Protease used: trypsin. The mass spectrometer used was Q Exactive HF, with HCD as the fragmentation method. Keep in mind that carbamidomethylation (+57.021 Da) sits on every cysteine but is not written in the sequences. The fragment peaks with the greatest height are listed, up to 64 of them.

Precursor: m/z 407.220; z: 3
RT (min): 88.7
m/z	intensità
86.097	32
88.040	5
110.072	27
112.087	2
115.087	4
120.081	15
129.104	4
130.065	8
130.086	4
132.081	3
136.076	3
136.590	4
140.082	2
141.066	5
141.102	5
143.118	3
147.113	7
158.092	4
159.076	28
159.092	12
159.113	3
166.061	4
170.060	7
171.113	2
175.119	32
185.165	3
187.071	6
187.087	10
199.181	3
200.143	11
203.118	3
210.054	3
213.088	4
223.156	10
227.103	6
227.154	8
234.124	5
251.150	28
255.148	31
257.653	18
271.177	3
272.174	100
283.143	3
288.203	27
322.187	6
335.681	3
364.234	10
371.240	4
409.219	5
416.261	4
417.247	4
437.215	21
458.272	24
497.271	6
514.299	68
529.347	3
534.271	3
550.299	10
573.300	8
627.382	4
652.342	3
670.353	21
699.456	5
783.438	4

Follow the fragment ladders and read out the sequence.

Neutral mass 1218.638 Da (precursor m/z 407.220, 3+).

Series: y; read from: C-terminus; start: water plus a proton (19.018):
y1 175.119: +156.101 = R
y2 272.174: +97.055 = P
y3 371.240: +99.066 = V
y4 458.272: +87.032 = S
y5 573.300: +115.028 = D
y6 670.353: +97.053 = P
y7 783.438: +113.085 = L/I
From the last y ion to the intact peptide (MH+): 436.21 = an unassigned stretch

b fragments, read from the N-terminus, starting with one proton (1.007):
b ion 187.071: +186.064 = a gap, perhaps W, or A + D, or E + G
b ion 437.215: +250.144 = a gap, perhaps H + L/I
b ion 550.299: +113.084 = L/I

What the steps support is [gap 186.064][gap 250.144]LPDSVPR; they leave the rest open. L stands for leucine or isoleucine, which have the same mass.

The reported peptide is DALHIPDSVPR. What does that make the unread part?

186.064 Da is DA, whose residues add up to 186.064.
250.144 Da is LH, whose residues add up to 250.143.
Total: 1218.636 Da calculated, 1218.638 Da from the precursor.

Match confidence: very strong, 99%
Identified fragments: 86.097: imm. L/I | 88.040: a(1) | 110.072: imm. H | 112.087: imm. R-NH3 | 136.590: y(2)^2 | 158.092: y(1)-NH3 | 159.076: a(2) | 175.119: y(1) | 187.071: b(2) | 213.088: PD internal | 223.156: LH-CO internal | 251.150: LH internal | 255.148: y(2)-NH3 | 272.174: y(2) | 322.187: ALH internal | 335.681: y(6)^2 | 364.234: LHI internal | 371.240: y(3) | 409.219: a(4) | 437.215: b(4) | 458.272: y(4) | 550.299: b(5) | 573.300: y(5) | 652.342: y(6)-H2O | 670.353: y(6) | 783.438: y(7)